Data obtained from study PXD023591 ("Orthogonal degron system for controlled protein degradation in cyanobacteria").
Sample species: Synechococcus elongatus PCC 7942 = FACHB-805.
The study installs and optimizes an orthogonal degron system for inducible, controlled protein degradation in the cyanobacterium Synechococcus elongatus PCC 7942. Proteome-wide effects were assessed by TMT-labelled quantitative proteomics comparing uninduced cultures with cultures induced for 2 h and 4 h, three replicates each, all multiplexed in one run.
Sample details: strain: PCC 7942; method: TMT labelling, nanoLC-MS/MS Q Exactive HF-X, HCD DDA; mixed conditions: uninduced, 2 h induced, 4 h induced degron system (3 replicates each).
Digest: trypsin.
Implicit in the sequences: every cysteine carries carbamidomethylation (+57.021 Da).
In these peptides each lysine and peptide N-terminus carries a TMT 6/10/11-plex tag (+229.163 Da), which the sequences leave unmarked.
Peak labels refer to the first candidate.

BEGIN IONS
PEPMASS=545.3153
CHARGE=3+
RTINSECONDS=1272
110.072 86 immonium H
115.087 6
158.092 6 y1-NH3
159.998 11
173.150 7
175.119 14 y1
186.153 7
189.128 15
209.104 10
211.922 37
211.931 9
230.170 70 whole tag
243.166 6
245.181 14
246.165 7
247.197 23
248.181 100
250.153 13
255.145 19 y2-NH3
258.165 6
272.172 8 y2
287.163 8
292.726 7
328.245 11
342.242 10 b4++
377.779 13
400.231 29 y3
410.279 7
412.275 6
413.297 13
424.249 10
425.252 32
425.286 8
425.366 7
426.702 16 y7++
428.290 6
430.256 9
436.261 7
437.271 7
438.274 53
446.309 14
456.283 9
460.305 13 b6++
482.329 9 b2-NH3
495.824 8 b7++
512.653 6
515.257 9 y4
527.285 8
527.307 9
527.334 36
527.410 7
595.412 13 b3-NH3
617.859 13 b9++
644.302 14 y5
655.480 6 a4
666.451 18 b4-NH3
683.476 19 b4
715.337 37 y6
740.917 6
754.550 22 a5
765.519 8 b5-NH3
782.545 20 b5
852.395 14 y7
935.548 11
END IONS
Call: RLIAVHAEDQPR
Probability correct: 0.99
Calculated mass: 1632.9263 Da | Bonds covered: 8 of 11 | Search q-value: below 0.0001 | Organism: Synechococcus elongatus | Residues the ladder does not order: R1-A4